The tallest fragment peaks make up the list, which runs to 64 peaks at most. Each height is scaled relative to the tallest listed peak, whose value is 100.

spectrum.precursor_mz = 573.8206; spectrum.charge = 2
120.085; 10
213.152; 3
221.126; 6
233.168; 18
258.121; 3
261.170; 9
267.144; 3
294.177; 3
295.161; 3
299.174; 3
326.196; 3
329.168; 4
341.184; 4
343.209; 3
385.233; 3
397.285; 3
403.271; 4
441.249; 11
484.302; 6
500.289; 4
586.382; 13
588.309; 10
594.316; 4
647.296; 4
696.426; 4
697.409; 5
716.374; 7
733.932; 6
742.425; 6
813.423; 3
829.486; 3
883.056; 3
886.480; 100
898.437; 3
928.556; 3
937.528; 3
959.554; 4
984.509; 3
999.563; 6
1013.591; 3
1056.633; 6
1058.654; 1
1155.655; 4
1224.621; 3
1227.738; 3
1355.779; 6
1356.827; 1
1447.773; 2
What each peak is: a1 = 120.085, a2 = 233.168, b2 = 261.170, y2 = 294.177, GLQ internal = 299.174, y3 = 441.249, y8²⁺ = 500.289, y4 = 588.309, y5 = 716.374, y6 = 829.486, y7 = 886.480, y8 = 999.563
Top candidate: FIGLQFFFK
Assignment confidence: 0.99
PTMs: none; Elemental formula: C61H83N11O11; Matched intensity: 56%; Cleavages seen: 7 of 8; Observed mass: 1145.627 Da

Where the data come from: Proteins were cut into peptides with trypsin.